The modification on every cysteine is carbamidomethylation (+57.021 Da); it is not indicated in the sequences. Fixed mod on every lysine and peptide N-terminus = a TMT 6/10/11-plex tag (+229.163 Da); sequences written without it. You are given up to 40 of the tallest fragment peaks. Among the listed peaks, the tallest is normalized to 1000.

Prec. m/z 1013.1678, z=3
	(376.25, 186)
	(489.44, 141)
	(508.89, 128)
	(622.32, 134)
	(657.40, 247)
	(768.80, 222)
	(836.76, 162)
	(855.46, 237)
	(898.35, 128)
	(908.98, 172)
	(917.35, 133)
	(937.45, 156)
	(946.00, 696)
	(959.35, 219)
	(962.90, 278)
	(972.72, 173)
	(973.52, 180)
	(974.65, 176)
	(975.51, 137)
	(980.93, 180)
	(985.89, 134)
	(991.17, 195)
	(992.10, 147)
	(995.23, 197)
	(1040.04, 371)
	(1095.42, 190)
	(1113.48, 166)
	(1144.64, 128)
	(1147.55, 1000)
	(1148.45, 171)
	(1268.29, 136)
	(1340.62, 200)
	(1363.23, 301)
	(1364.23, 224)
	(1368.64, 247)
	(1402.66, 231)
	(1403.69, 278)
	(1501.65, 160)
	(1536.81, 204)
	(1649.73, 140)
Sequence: EEIMVQGMPQEPVNIEEGDGYSK, very likely, 90%
Elemental formula: C125[13C]8H211N29[15N]2O45S2; Precursor error: -0.3 ppm; Backbone bonds with an ion: 8 of 22; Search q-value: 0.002; Species: Homo sapiens; Neutral mass: 3036.482 Da
Fragment ions: 376.25 -> y1, 508.89 -> b7++, 768.80 -> y12++, 855.46 -> y6, 937.45 -> y15-NH3++ or y15-H2O++, 946.00 -> y15++, 959.35 -> b6, 962.90 -> b15++, 1040.04 -> y17++, 1113.48 -> y8, 1144.64 -> y19-H2O++, 1147.55 -> b8, 1148.45 -> b8 13C, 1340.62 -> y10, 1501.65 -> b11, 1536.81 -> y12

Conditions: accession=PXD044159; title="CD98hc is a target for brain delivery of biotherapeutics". The sample analysed here came from Homo sapiens. Enzymatic digestion was performed using trypsin. Fragment spectra were generated by CID and measured on Orbitrap Fusion. Low-resolution MS/MS; allow 0.5 m/z on fragment masses.